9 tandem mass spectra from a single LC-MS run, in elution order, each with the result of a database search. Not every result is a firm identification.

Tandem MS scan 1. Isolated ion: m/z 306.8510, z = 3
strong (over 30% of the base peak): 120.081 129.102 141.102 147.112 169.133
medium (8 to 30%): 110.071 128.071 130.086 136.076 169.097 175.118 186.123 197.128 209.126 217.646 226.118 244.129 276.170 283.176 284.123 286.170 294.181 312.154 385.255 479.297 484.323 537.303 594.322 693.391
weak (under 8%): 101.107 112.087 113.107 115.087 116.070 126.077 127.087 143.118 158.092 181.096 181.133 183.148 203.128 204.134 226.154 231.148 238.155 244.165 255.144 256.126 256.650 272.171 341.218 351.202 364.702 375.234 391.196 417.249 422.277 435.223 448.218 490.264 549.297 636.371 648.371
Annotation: 147.112: y1 | 294.181: y2 | 479.297: y3 | 594.322: y4 | 693.391: y5 | 226.154: b2 | 129.102: y1-18 | 130.086: y1-17 | 276.170: y2-18 | 209.126: b2-17 | 101.107: a1 | 312.154: PVD internal | 448.218: DK(cam)F internal | 120.081: imm. F
ID: KPVDK(cam)FK
Confidence in the match: 30%
Not ruled out: K(cam)PVDKFK (20%); KPVD(cam)KFK (15%); (cam)-KPVDKFK (10%); other (25%)
These differ only in where the modification sits.

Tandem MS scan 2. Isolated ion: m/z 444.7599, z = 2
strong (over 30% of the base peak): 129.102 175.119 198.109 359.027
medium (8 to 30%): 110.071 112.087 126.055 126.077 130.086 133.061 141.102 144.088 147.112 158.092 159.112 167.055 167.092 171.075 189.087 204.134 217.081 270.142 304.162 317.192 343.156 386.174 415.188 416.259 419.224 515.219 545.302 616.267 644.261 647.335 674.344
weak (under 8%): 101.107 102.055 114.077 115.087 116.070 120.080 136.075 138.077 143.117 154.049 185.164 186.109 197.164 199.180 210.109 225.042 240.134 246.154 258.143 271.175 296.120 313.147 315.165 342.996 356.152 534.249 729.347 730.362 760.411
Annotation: 147.112: y1 | 204.134: y2 | 419.224: y4 | 534.249: y5 | 647.335: y6 | 760.411: y7 | 129.102: y1-18 | 130.086: y1-17 | 315.165: y3-17 | 101.107: a1
ID: KLLDSQGK
Confidence in the match: 90%

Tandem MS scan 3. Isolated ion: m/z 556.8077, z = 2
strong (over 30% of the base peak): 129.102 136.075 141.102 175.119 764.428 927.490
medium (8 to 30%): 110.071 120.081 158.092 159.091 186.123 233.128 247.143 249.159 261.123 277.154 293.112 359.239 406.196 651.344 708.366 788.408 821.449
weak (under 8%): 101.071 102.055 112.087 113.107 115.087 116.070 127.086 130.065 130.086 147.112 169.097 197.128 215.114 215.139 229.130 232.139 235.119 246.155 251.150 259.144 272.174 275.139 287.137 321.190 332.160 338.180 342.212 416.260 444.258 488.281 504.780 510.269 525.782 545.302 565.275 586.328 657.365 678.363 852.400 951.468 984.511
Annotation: 175.119: y1 | 246.155: y2 | 359.239: y3 | 488.281: y4 | 651.344: y5 | 764.428: y6 | 927.490: y7 | 186.123: b1 | 158.092: y1-17 | 229.130: y2-17 | 342.212: y3-17 | 332.160: b2-17 | 444.258: b3-18 | 321.190: a2 | 406.196: LYE internal | 102.055: imm. E | 112.087: imm. R-17 | 136.075: imm. Y
ID: (cam)-KYLYEIAR
Confidence in the match: 60%
Not ruled out: K(cam)YLYEIAR (15%); other (25%)
These differ only in where the modification sits.

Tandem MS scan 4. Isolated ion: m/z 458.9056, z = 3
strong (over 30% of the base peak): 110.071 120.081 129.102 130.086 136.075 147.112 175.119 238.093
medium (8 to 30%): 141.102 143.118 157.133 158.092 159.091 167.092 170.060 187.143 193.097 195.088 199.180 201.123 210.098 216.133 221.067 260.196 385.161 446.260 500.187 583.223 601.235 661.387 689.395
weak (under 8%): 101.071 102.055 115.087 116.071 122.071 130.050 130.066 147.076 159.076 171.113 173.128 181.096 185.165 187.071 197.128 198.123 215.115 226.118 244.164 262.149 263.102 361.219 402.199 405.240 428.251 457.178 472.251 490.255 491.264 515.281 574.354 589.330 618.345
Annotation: 147.112: y1 | 260.196: y2 | 446.260: y4 | 574.354: y5 | 661.387: y6 | 238.093: b2 | 385.161: b3 | 500.187: b4 | 601.235: b5 | 129.102: y1-18 | 130.086: y1-17 | 428.251: y4-18 | 583.223: b5-18 | 210.098: a2 | 159.076: GE-28 internal | 173.128: LS-28 internal | 187.071: GE internal | 198.123: SK-18 internal | 201.123: LS internal | 216.133: SK internal | 263.102: FD internal | 402.199: SKGE internal | 102.055: imm. E | 110.071: imm. H | 120.081: imm. F
ID: (carb)-GHFDTLSKGELK
Confidence in the match: 85%
Not ruled out: other (15%)

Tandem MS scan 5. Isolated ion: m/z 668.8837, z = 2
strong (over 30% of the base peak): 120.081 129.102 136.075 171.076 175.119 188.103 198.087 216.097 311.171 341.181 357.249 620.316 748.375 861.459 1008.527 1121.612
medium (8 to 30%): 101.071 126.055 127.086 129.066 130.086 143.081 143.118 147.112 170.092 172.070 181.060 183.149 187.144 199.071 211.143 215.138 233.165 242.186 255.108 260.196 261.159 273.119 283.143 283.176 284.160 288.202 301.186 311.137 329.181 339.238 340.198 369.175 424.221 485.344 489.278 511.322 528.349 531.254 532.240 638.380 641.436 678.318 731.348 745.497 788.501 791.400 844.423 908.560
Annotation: 147.112: y1 | 260.196: y2 | 357.249: y3 | 528.349: y4 | 641.436: y5 | 788.501: y6 | 216.097: b2 | 273.119: b3 | 129.102: y1-18 | 130.086: y1-17 | 242.186: y2-18 | 339.238: y3-18 | 511.322: y4-17 | 198.087: b2-18 | 199.071: b2-17 | 255.108: b3-18 | 369.175: b4-17 | 531.254: b5-18 | 532.240: b5-17 | 678.318: b6-18 | 791.400: b7-18 | 101.071: a1 | 188.103: a2 | 424.221: LYF internal | 120.081: imm. F | 136.075: imm. Y
ID: QSGLYFIK(carb)PLK
Confidence in the match: 90%

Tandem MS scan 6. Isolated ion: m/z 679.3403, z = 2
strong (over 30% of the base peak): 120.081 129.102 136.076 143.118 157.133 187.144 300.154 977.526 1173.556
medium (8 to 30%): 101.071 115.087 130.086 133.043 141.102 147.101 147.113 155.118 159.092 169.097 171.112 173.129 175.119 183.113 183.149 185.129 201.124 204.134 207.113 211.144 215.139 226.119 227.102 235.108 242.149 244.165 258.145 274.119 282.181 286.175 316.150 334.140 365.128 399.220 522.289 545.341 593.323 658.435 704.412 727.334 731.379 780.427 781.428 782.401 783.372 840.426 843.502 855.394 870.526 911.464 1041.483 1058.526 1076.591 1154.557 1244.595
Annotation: 147.113: y1 | 204.134: y2 | 727.334: y6 | 840.426: y7 | 911.464: y8 | 1058.526: y9 | 1173.556: y10 | 1244.595: y11 | 185.129: b2 | 300.154: b3 | 1154.557: b10 | 129.102: y1-18 | 130.086: y1-17 | 157.133: a2 | 334.140: ADF internal | 120.081: imm. F | 133.043: imm. C(cam)
ID: LADFALLC(cam)LDGK and a sodium ion in place of a proton (+21.982 Da), position not fixed by the fragments
Confidence in the match: 90%

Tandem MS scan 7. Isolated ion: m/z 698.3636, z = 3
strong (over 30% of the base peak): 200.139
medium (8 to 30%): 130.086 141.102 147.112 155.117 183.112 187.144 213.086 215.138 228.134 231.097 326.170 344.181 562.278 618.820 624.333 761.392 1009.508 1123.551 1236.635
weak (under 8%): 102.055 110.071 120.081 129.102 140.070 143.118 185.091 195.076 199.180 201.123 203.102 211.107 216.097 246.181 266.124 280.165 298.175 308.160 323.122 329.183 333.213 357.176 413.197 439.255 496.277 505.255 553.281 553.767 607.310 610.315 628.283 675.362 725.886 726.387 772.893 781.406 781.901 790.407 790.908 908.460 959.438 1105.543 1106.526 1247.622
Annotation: 147.112: y1 | 231.097: b2 | 344.181: b3 | 1247.622: b11 | 772.893: b14^2 | 129.102: y1-18 | 130.086: y1-17 | 213.086: b2-18 | 326.170: b3-18 | 203.102: a2 | 102.055: imm. E
ID: TELEMLSDKSLSLPERDK at M+2
Confidence in the match: 45%
Not ruled out: other (55%)

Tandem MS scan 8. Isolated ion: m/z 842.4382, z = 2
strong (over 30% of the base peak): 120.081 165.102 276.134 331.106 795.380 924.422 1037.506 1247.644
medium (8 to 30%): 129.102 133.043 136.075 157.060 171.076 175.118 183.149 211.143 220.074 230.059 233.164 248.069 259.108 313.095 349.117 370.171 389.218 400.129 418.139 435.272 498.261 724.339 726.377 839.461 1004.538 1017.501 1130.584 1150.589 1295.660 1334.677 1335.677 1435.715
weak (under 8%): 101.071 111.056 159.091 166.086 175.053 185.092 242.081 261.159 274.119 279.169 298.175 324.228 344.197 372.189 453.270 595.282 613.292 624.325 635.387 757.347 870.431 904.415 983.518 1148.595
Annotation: 166.086: y1 | 279.169: y2 | 1004.538: y9 | 1148.595: y11 | 1295.660: y12 | 276.134: b2 | 389.218: b3 | 261.159: y2-18 | 1130.584: y11-18 | 259.108: b2-17 | 372.189: b3-17 | 904.415: b9-17 | 370.171: PSGQ internal | 613.292: PSGQKD internal | 101.071: imm. Q | 120.081: imm. F
ID: FQLFGSPSGQKDLLF
Confidence in the match: 99%

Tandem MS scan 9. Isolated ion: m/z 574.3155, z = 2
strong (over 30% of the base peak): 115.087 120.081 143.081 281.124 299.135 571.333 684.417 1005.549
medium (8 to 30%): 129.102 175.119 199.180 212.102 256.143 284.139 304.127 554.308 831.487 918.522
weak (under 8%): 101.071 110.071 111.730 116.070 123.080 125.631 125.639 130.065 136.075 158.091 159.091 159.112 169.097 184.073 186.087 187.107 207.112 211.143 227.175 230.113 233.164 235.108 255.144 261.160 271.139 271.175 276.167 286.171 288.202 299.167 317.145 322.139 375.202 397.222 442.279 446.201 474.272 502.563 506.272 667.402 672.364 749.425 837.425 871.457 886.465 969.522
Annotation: 175.119: y1 | 288.202: y2 | 571.333: y4 | 286.171: y4^2 | 684.417: y5 | 831.487: y6 | 918.522: y7 | 1005.549: y8 | 143.081: b1 | 230.113: b2 | 317.145: b3 | 158.091: y1-17 | 271.175: y2-17 | 554.308: y4-17 | 212.102: b2-18 | 299.135: b3-18 | 446.201: b4-18 | 115.087: a1 | 207.112: SF-28 internal | 211.143: LP internal | 233.164: FL-28 internal | 235.108: SF internal | 256.143: PW-28 internal | 261.160: FL internal | 284.139: PW internal | 304.127: SSF-18 internal | 322.139: SSF internal | 397.222: LPW internal | 120.081: imm. F | 159.091: imm. W
ID: (carb)-VSSFLPWIR
Confidence in the match: 90%

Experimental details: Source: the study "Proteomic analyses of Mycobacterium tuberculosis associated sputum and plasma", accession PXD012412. The study's record names Mycobacterium tuberculosis and Homo sapiens. Experimental condition: extract: FASP tryptic digest. Protease: trypsin. Data were collected with HCD fragmentation on Q Exactive.